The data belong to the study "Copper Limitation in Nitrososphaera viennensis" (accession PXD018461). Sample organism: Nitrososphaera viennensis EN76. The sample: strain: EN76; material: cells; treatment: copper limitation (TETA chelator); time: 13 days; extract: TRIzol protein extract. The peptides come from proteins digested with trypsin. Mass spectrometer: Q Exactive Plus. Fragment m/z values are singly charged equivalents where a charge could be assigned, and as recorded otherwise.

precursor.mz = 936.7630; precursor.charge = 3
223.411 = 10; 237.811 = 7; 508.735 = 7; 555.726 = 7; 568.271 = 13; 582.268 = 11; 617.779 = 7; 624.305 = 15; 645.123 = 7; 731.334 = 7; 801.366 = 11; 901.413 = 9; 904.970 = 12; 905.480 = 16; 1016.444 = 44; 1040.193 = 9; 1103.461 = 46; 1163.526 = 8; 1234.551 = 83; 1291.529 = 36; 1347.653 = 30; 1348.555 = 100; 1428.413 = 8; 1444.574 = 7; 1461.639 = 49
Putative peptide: AGRENLC[+57.0215]SQFAIIGGMSDYNGGYAEK
Posterior probability: 90%
PTMs: carbamidomethylation on C7
Calculated monoisotopic mass: 2807.2643 Da
Error: +1.0 ppm
Intensity explained: 83%
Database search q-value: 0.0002
Protein: Putative alcohol dehydrogenase protein (adh3, A0A060HJ48)
Position in protein: 100-125
Order not fixed by the main ion series: A1-C7, S8-Q9, G15-M16, S17-D18, Y19-N20, G21-K26
Explained peaks:
223.411 = 10 = unknown; 237.811 = 7 = unknown; 508.735 = 7 = b9^2; 555.726 = 7 = unknown; 568.271 = 13 = unknown; 582.268 = 11 = b10^2; 617.779 = 7 = b11^2; 624.305 = 15 = y6; 645.123 = 7 = unknown; 731.334 = 7 = y14^2; 801.366 = 11 = b7; 901.413 = 9 = y8; 904.970 = 12 = unknown; 905.480 = 16 = unknown; 1016.444 = 44 = b9; 1040.193 = 9 = unknown; 1103.461 = 46 = y10; 1163.526 = 8 = b10; 1234.551 = 83 = b11; 1291.529 = 36 = y12; 1347.653 = 30 = b12; 1348.555 = 100 = y13; 1428.413 = 8 = unknown; 1444.574 = 7 = unknown; 1461.639 = 49 = y14